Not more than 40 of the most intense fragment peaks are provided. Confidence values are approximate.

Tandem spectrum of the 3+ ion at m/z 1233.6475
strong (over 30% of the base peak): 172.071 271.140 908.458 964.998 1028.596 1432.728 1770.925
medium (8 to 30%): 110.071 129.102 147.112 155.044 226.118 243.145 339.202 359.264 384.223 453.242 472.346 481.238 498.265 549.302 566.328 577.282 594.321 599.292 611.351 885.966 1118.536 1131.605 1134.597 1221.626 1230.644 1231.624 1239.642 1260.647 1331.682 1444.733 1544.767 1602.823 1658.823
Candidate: GNVINLSLGFSHPVDHQLPAGITAECPTQTEIVLK (prob. 99%)
Calculated mass: 3697.9138 Da
Error: +1.9 ppm
Bond coverage: 18 of 34
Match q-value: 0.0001
Measured neutral mass: 3697.921 Da
Order not shown by the fragments: G1-N2, S7-L8, G9-H12, P13-Q17, P19-A20, G21-I22, P27-E31, V33-L34
Peak annotations: imm H 110.07, y(1)-H2O 129.10, y(1) 147.11, b(2)-NH3 155.04, b(2) 172.07, int. PAG 226.12, a(3) 243.15, b(3) 271.14, int. QLP 339.20, y(3) 359.26, b(4) 384.22, y(4) 472.35, b(5)-NH3 481.24, b(5) 498.27, b(6)-NH3 594.32, b(6) 611.35, y(17)++ 885.97, b(17)++ 908.46, b(18)++ 965.00, y(9) 1028.60, y(10) 1131.61, b(12)-H2O 1221.63, y(23)++ 1230.64, b(12) 1239.64, y(11) 1260.65, y(12) 1331.68, y(13) 1432.73, y(27)++ 1444.73, y(15) 1602.82, y(17) 1770.93

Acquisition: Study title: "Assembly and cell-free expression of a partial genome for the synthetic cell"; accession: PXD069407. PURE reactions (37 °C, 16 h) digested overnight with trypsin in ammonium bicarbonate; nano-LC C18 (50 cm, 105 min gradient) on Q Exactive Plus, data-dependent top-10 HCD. Experimental condition: material: cell-free expression reaction (PURE system); time: 16 h at 37 °C; extract: tryptic digest. Enzyme: trypsin.